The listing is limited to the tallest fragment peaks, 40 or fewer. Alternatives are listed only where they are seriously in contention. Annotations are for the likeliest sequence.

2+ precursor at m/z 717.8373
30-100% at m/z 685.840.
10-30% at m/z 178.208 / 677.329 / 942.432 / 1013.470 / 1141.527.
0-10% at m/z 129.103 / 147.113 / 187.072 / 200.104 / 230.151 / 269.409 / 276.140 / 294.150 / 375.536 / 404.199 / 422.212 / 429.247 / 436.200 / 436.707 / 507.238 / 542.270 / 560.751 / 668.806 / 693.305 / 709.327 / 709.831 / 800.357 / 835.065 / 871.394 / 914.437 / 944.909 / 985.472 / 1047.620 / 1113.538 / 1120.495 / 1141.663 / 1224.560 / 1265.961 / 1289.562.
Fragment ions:
y1: 147.11
y2: 294.15
y3: 422.21
b4: 542.27
b6: 800.36
b7: 871.39
b7++: 436.20
b8: 942.43
b9: 1013.47
b9++: 507.24
b10: 1141.53
y1-H2O: 129.10
y2-CH4SO: 230.15
y2-H2O: 276.14
y3-H2O: 404.20
y4-CH4SO: 429.25
b11-CH4SO: 1224.56
a8: 914.44
a9: 985.47
a10: 1113.54
precursor-CH4SO++: 685.84
precursor-NH3++: 709.33
precursor-NH3++ M+1: 709.83
Shortlist: {"RQQEEEAAAQM(+15.99)K": "very high, 99%"}
Mods: oxidation on M11 | Calculated monoisotopic mass: 1433.6569 Da | Precursor mass error: +2.2 ppm | Matched intensity: 75% | Cleavages seen: 7 of 11 | Protein match: Regulator of nonsense transcripts 2 (UPF2, Q9HAU5) | Location: 111-122

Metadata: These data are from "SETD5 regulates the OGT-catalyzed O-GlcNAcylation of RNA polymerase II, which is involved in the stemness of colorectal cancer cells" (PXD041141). Organism: Homo sapiens. Anti-FLAG immunoprecipitation of SETD5, SDS-PAGE band excision, in-gel tryptic digestion; nanoLC C18 on an Orbitrap Fusion Lumos with HCD and oxonium-ion-triggered EThcD, data-dependent acquisition. Sample details: material: cells; genotype: overexpression of Flag-tagged SETD5 and OGT; treatment: Thiamet-G (OGA inhibitor); extract: anti-FLAG immunoprecipitation, SETD5 gel band in-gel tryptic digest. Digestion enzyme: trypsin. How were the spectra acquired? On Orbitrap Fusion Lumos, using HCD.